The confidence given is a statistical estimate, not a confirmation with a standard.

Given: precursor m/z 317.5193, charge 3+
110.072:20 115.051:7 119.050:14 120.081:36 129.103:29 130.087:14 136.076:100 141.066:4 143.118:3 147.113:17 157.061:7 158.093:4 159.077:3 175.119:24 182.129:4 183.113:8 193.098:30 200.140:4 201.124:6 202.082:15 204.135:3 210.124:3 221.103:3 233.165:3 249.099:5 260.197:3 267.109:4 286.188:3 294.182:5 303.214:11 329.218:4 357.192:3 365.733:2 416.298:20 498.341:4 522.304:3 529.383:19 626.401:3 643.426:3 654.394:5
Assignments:
ion	m/z
y1	175.119
y2	303.214
y3	416.298
y4	529.383
y5	643.426
y6(2+)	365.733
y1-NH3	158.093
y2-NH3	286.188
y3-NH3(2+)	200.140
y5-NH3	626.401
a2	193.098
internal SN	202.082
Imm-Y	136.076
Best match: GYSNLLKR (confidence 99%)
Modified residues: none
Monoisotopic mass: 949.5345 Da
Error: +1.6 ppm
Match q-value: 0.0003
From protein: Probable ATP-dependent RNA helicase DDX5 (Ddx5, Q61656)
Observed mass: 949.536 Da

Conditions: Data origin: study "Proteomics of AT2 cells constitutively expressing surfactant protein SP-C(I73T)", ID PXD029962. Species sampled: Mus musculus. AT2 cells isolated, proteins extracted by MPLEx, reduced, alkylated, trypsin digested, C18 desalted; nanoLC (70 cm C18) on Q Exactive HF-X, data-dependent HCD, label-free. Recorded for this sample: strain: C57BL/6J; material: isolated lung alveolar type 2 cells; genotype: Sftpc I73T knock-in with Emc3 deletion in AT2 cells (I73T/CreERT;Emc3 flox/flox). The peptides come from proteins digested with trypsin. The spectra were recorded with HCD fragmentation.